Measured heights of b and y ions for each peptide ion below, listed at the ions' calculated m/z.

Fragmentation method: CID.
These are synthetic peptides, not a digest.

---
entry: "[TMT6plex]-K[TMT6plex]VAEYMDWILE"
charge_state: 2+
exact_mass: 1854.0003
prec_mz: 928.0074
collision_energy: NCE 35
ions:
- [648.3571, 100, "b7²⁺"]
- [797.9388, 95, "b9²⁺"]
- [741.3968, 93, "b8²⁺"]
- [854.4808, 49, "b10²⁺"]
- [1295.7070, 8, "b7"]
- [590.8436, 5, "b6²⁺"]
- [525.3234, 4, "b5²⁺"]
- [886.5762, 4, "b4"]
- [1049.6395, 3, "b5"]
- [1180.6801, 3, "b6"]
- [1481.7863, 3, "b8"]
- [587.4281, 2, "b1"]
- [757.5336, 2, "b3"]
- [1594.8704, 2, "b9"]
- [686.4965, 1, "b2"]

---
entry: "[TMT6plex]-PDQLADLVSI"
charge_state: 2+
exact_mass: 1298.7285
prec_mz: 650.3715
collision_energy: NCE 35
ions:
- [1081.6091, 100, "b8"]
- [982.5406, 90, "b7"]
- [869.4566, 50, "b6"]
- [219.1339, 30, "y2"]
- [754.4297, 20, "b5"]
- [318.2024, 10, "y3"]
- [570.3085, 10, "b3"]

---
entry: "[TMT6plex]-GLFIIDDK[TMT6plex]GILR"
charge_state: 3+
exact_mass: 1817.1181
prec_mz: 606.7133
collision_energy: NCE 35
ions:
- [408.2869, 100, "y5²⁺"]
- [465.8003, 98, "y6²⁺"]
- [822.5104, 47, "b11²⁺"]
- [766.4741, 41, "y11²⁺"]
- [888.5392, 37, "b6"]
- [709.9321, 34, "y10²⁺"]
- [1003.5662, 28, "b7"]
- [579.8558, 19, "y8²⁺"]
- [660.4282, 18, "b4"]
- [547.3442, 14, "b3"]
- [773.5123, 10, "b5"]
- [680.9156, 8, "b8²⁺"]
- [400.2757, 6, "b2"]
- [815.5665, 5, "y5"]
- [458.3085, 4, "y4"]
- [636.3979, 4, "y9²⁺"]
- [175.1190, 3, "y1"]
- [287.1917, 3, "b1"]
- [523.3138, 3, "y7²⁺"]
- [401.2871, 2, "y3"]
- [930.5934, 2, "y6"]
- [1045.6204, 2, "y7"]
- [1158.7043, 2, "y8"]
- [229.6579, 1, "y4²⁺"]
- [288.2030, 1, "y2"]

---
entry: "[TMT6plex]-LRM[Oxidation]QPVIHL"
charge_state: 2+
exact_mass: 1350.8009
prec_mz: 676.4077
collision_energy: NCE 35
ions:
- [610.8604, 100, "b8²⁺"]
- [578.3661, 78, "y5"]
- [1083.6547, 59, "b7"]
- [542.3309, 46, "b7²⁺"]
- [269.1608, 38, "y2"]
- [485.7889, 22, "b6²⁺"]
- [970.5706, 17, "b6"]
- [774.4493, 12, "b4"]
- [382.2449, 10, "y3"]
- [499.3554, 3, "b2"]
- [1009.5612, 3, "y8"]
- [343.2543, 2, "b1"]
- [853.4600, 2, "y7"]
- [436.2547, 1, "b5²⁺"]
- [871.5021, 1, "b5"]

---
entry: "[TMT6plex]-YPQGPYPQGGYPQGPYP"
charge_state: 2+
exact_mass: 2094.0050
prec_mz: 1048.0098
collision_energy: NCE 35
ions:
- [1437.7001, 100, "b11"]
- [658.3195, 55, "y6"]
- [935.4824, 35, "b6"]
- [1160.5938, 28, "b8"]
- [1662.8114, 13, "b13"]
- [618.3448, 9, "b3"]
- [1702.7860, 9, "y16"]
- [393.2336, 8, "b1"]
- [1477.6747, 6, "y14"]
- [1719.8329, 6, "b14"]
- [433.2082, 5, "y4"]
- [1274.6367, 5, "b10"]
- [821.3828, 4, "y7"]
- [1217.6152, 4, "b9"]
- [376.1867, 3, "y3"]
- [878.4043, 2, "y8"]
- [1420.6532, 2, "y13"]
- [675.3663, 1, "b4"]
- [1534.7528, 1, "b12"]

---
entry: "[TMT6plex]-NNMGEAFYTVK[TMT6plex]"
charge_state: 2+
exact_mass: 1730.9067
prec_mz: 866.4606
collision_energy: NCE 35
ions:
- [376.2757, 100, "y1"]
- [775.3606, 96, "b5"]
- [957.5607, 75, "y6"]
- [739.4551, 67, "y4"]
- [846.3977, 65, "b6"]
- [1143.6248, 60, "y8"]
- [993.4661, 58, "b7"]
- [576.3918, 55, "y3"]
- [886.5236, 43, "y5"]
- [458.2561, 42, "b2"]
- [589.2966, 40, "b3"]
- [475.3441, 37, "y2"]
- [1156.5294, 37, "b8"]
- [1257.5771, 29, "b9"]
- [1356.6455, 26, "b10"]
- [344.2131, 20, "b1"]
- [646.3180, 19, "b4"]
- [1274.6653, 18, "y9"]
- [1388.7081, 15, "y10"]
- [637.8362, 12, "y9²⁺"]
- [1086.6033, 11, "y7"]
- [543.8053, 3, "y7²⁺"]
- [572.3160, 3, "y8²⁺"]
- [443.7654, 1, "y5²⁺"]

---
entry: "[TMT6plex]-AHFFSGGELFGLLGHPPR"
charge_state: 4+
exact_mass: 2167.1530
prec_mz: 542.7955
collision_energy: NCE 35
ions:
- [718.8859, 100, "y14²⁺"]
- [438.2662, 48, "b2"]
- [690.3509, 34, "b11²⁺"]
- [369.2245, 31, "y3"]
- [675.3699, 30, "y13²⁺"]
- [792.4201, 28, "y15²⁺"]
- [585.3347, 21, "b3"]
- [563.3049, 20, "y5"]
- [293.1710, 19, "b3²⁺"]
- [676.3889, 16, "y6"]
- [366.7052, 14, "b4²⁺"]
- [528.6158, 14, "y15³⁺"]
- [410.2212, 13, "b5²⁺"]
- [497.2851, 12, "y9²⁺"]
- [531.7639, 12, "b8²⁺"]
- [600.6525, 12, "b15³⁺"]
- [646.8591, 12, "y12²⁺"]
- [506.2834, 11, "y4"]
- [746.8929, 11, "b12²⁺"]
- [588.3060, 9, "b9²⁺"]
- [423.7509, 6, "y8²⁺"]
- [467.2426, 5, "b7²⁺"]
- [661.8402, 5, "b10²⁺"]
- [846.4944, 5, "y8"]
- [301.2073, 4, "b1"]
- [338.6981, 4, "y6²⁺"]
- [577.6386, 4, "y16³⁺"]
- [618.3484, 4, "y11²⁺"]
- [732.4031, 4, "b4"]
- [175.1190, 3, "y1"]
- [219.6367, 3, "b2²⁺"]
- [395.2401, 3, "y7²⁺"]
- [553.8271, 3, "y10²⁺"]
- [253.6453, 2, "y4²⁺"]
- [282.1561, 2, "y5²⁺"]
- [412.5680, 2, "y11³⁺"]
- [431.5752, 2, "y12³⁺"]
- [479.5930, 2, "y14³⁺"]
- [623.3250, 2, "y17³⁺"]
- [665.3544, 2, "b17³⁺"]
- [789.4730, 2, "y7"]
- [831.9457, 2, "b14²⁺"]
- [865.9543, 2, "y16²⁺"]
- [993.5629, 2, "y9"]
- [272.1717, 1, "y2"]
- [450.5823, 1, "y13³⁺"]
- [803.4350, 1, "b13²⁺"]

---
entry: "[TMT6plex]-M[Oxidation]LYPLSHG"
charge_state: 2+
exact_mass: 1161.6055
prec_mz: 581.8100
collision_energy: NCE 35
ions:
- [950.5219, 100, "b6"]
- [653.3530, 76, "b3"]
- [863.4898, 71, "b5"]
- [544.2940, 57, "b7²⁺"]
- [510.2671, 45, "y5"]
- [213.0982, 41, "y2"]
- [300.1302, 33, "y3"]
- [490.2897, 19, "b2"]
- [377.2056, 6, "b1"]
- [786.4145, 5, "y7"]
- [673.3304, 4, "y6"]
- [750.4058, 4, "b4"]
- [207.1108, 3, "y4²⁺"]
- [393.7109, 2, "y7²⁺"]
- [413.2143, 2, "y4"]

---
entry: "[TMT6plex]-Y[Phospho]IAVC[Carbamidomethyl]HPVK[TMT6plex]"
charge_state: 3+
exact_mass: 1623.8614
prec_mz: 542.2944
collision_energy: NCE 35
ions:
- [572.3969, 100, "y3"]
- [527.2432, 35, "b6²⁺"]
- [756.3895, 30, "b4"]
- [916.4201, 26, "b5"]
- [376.2757, 19, "y1"]
- [286.7021, 13, "y3²⁺"]
- [475.3441, 12, "y2"]
- [355.2315, 10, "y4²⁺"]
- [435.2469, 10, "y5²⁺"]
- [657.3210, 8, "b3"]
- [625.3037, 5, "b8²⁺"]
- [1053.4790, 5, "b6"]
- [520.2996, 4, "y7²⁺"]
- [484.7811, 3, "y6²⁺"]
- [709.4558, 3, "y4"]
- [473.1999, 2, "b1"]
- [586.2839, 2, "b2"]
- [575.7695, 1, "b7²⁺"]
- [576.8417, 1, "y8²⁺"]

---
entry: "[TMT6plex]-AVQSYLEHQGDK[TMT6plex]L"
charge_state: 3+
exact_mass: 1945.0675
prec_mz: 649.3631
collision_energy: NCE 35
ions:
- [661.4082, 100, "y4"]
- [1020.5563, 91, "b7"]
- [579.3113, 88, "b8²⁺"]
- [789.4668, 70, "y5"]
- [489.3598, 66, "y2"]
- [729.3647, 60, "b11²⁺"]
- [463.7665, 48, "y6²⁺"]
- [891.5137, 43, "b6"]
- [584.8298, 42, "y8²⁺"]
- [778.4297, 40, "b5"]
- [643.3406, 34, "b9²⁺"]
- [926.5257, 25, "y6"]
- [615.3663, 24, "b4"]
- [604.3867, 19, "y3"]
- [773.9068, 18, "y11²⁺"]
- [528.3343, 15, "b3"]
- [400.2757, 10, "b2"]
- [671.8513, 10, "b10²⁺"]
- [823.4410, 9, "y12²⁺"]
- [301.2073, 7, "b1"]
- [395.2370, 7, "y5²⁺"]
- [1157.6152, 7, "b8"]
- [907.9937, 4, "b12²⁺"]
- [1055.5682, 4, "y7"]
- [302.6970, 3, "y3²⁺"]
- [709.8775, 3, "y10²⁺"]
- [331.2077, 1, "y4²⁺"]

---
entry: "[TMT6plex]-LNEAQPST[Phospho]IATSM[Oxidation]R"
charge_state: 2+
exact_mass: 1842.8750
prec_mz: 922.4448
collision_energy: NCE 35
ions:
- [785.4355, 100, "b5"]
- [882.4882, 82, "b6"]
- [1059.4540, 37, "y9"]
- [694.3552, 36, "y6"]
- [586.3398, 26, "b3"]
- [581.2712, 24, "y5"]
- [657.3769, 22, "b4"]
- [875.3693, 17, "y7"]
- [510.2341, 10, "y4"]
- [1334.6555, 10, "b10"]
- [1258.5497, 8, "y11"]
- [962.4012, 7, "y8"]
- [457.2972, 6, "b2"]
- [343.2543, 5, "b1"]
- [409.1864, 5, "y3"]
- [969.5203, 5, "b7"]
- [1501.6353, 4, "y13"]
- [530.2307, 3, "y9²⁺"]
- [629.7785, 2, "y11²⁺"]
- [1263.6184, 2, "b9"]
- [322.1544, 1, "y2"]
- [1435.7031, 1, "b11"]
- [1669.7706, 1, "b13"]

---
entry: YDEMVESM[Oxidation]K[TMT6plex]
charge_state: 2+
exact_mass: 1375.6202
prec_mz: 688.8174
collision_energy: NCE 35
ions:
- [739.3857, 100, "y4"]
- [610.3431, 66, "y3"]
- [838.4542, 37, "y5"]
- [376.2757, 29, "y1"]
- [638.2490, 25, "b5"]
- [523.3112, 20, "y2"]
- [408.1401, 16, "b3"]
- [539.1806, 16, "b4"]
- [767.2916, 15, "b6"]
- [969.4946, 10, "y6"]
- [279.0975, 8, "b2"]
- [1001.3591, 8, "b8"]
- [854.3237, 6, "b7"]
- [549.7723, 5, "y7²⁺"]
- [419.7307, 2, "y5²⁺"]
- [485.2510, 2, "y6²⁺"]
- [607.2857, 2, "y8²⁺"]
- [1098.5372, 2, "y7"]

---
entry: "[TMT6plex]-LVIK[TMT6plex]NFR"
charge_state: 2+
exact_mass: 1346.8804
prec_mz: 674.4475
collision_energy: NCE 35
ions:
- [1005.6407, 100, "y6"]
- [343.2543, 80, "b1"]
- [906.5723, 79, "y5"]
- [442.3227, 66, "b2"]
- [1173.7760, 51, "b6"]
- [587.3916, 49, "b6²⁺"]
- [513.8574, 45, "b5²⁺"]
- [793.4882, 40, "y4"]
- [555.4067, 32, "b3"]
- [456.8360, 23, "b4²⁺"]
- [1026.7075, 22, "b5"]
- [503.3240, 18, "y6²⁺"]
- [912.6647, 17, "b4"]
- [436.2303, 13, "y3"]
- [322.1874, 9, "y2"]
- [453.7898, 9, "y5²⁺"]
- [397.2477, 5, "y4²⁺"]

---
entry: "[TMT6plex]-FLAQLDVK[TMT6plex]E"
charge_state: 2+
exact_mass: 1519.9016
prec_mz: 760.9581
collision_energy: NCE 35
ions:
- [604.3867, 100, "y3"]
- [917.5294, 81, "b6"]
- [687.4315, 79, "b8²⁺"]
- [1031.5934, 41, "y7"]
- [689.4184, 35, "b4"]
- [490.3227, 34, "b2"]
- [377.2386, 31, "b1"]
- [719.4137, 31, "y4"]
- [561.3598, 29, "b3"]
- [1144.6775, 25, "y8"]
- [832.4977, 23, "y5"]
- [505.3183, 22, "y2"]
- [960.5563, 19, "y6"]
- [802.5024, 17, "b5"]
- [1016.5978, 12, "b7"]
- [572.8424, 2, "y8²⁺"]